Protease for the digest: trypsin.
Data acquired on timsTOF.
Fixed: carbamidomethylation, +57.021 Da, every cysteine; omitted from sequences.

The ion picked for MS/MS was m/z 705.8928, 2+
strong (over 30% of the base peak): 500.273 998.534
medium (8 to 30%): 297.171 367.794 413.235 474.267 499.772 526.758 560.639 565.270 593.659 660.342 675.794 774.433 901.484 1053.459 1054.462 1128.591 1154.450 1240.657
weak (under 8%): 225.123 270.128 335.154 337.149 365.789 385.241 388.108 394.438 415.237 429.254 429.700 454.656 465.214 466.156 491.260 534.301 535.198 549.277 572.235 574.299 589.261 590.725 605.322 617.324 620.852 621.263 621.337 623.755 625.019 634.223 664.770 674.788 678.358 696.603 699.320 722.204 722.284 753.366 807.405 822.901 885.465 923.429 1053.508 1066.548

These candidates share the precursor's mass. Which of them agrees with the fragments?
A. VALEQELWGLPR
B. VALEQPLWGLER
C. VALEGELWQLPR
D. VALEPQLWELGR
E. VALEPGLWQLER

Pick D, VALEPQLWELGR. Ion types: b and y; matched: 4 for A, 6 for B, 4 for C, 8 for D and 5 for E.

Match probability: 99%
Interpreted peaks:
385.241 a4
413.235 b4
474.267 y4
491.260 y8-17^2
499.772 y8^2
660.342 y5
901.484 y7
998.534 y8
1066.548 b9
1240.657 y10